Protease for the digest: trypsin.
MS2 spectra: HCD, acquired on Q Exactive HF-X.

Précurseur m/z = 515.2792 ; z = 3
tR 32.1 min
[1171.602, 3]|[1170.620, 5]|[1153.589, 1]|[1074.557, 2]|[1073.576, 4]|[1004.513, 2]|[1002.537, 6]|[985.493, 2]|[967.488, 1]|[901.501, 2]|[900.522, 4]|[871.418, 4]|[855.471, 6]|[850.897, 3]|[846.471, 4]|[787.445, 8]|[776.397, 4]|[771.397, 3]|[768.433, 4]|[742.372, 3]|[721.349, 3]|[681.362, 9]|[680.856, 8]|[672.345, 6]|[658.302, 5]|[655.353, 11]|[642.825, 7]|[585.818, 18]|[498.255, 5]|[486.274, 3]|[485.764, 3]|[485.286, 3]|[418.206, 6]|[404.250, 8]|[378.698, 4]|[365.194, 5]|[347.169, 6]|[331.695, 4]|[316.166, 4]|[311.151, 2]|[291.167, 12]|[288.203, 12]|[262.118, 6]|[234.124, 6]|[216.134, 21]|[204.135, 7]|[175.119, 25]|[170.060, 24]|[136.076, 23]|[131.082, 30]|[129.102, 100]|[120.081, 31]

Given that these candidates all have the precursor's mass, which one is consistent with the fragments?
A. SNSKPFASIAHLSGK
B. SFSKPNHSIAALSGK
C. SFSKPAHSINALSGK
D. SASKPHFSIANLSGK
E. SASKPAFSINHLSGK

Candidate E: SASKPAFSINHLSGK. Tally of matched b and y ions: 3 for A, 4 for B, 4 for C, 6 for D and 11 for E.

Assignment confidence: very high, 99%
Fragment annotation:
120.081: imm F
129.102: y1-18
131.082: a2
204.135: y2
291.167: y3
316.166: int PAF
365.194: int INH
404.250: y4
585.818: y11^2+
655.353: y6
768.433: y7
776.397: b8
855.471: y8
1002.537: y9
1073.576: y10
1170.620: y11